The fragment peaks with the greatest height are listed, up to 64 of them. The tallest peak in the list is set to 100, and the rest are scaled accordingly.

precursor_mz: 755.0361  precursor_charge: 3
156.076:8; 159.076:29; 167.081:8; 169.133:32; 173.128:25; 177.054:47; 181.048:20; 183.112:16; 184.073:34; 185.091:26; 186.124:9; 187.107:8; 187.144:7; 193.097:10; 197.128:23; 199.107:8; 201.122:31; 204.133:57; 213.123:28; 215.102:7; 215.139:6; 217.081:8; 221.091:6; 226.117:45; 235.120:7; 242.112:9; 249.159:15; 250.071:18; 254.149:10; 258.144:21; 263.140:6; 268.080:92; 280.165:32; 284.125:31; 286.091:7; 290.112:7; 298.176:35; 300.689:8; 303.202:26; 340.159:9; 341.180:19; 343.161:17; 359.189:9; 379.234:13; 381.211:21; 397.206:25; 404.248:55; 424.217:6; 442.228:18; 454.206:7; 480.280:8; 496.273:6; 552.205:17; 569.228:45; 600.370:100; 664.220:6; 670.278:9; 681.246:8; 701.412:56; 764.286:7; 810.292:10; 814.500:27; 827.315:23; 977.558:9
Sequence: SAVTTPQNNDEEYLTPVTVGK
How sure: confident, 99%
Modified residues: none
Formula: C97H155N25O37
Error: -6.7 ppm
Matched intensity: 43%
Cleavages seen: 10 of 20
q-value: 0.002
Order not shown by the fragments: S1-A2, T5-E12, P16-V17, G20-K21
Assignments: y6 (600.370), y2 (204.133), y7 (701.412), y4 (404.248), internal PQNND (569.228), internal TPV (298.176), internal TPV-18 (280.165), b2 (159.076), y8 (814.500), y3 (303.202), b3 (258.144), b4-18 (341.180), b5-18 (442.228), y2-18 (186.124), internal PQN (340.159), b4 (359.189), y9 (977.558), y9-18(2+) (480.280), y2-17 (187.107), y6(2+) (300.689), internal PQNN (454.206)

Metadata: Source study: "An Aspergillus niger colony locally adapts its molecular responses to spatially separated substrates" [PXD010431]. Source organism: Aspergillus niger. Colony section proteins digested with trypsin; peptides analysed by LC-MS/MS on a Q Exactive. Enzyme: trypsin. Data were collected on Q Exactive.